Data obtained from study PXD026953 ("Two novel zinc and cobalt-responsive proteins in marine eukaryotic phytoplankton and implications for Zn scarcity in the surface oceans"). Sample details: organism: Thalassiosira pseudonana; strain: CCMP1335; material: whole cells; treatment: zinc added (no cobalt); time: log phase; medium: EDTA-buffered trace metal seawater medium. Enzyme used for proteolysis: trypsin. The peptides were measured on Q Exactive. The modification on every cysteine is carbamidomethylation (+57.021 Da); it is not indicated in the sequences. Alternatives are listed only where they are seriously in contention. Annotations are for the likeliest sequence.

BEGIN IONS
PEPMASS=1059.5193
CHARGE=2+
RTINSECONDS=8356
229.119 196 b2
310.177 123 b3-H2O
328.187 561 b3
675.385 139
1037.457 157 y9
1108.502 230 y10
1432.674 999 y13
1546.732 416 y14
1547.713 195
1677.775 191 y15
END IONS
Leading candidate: EVVLMNPNIASVQTNMDDK - 90%
Modifications: none; Formula: C88H148N24O32S2; Calculated mass: 2117.0133 Da; Error: +5.1 ppm; Intensity explained: 90%; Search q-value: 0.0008; Observed mass: 2117.024 Da; Residues the ladder does not order: E1-V2, P7-I9, S11-K19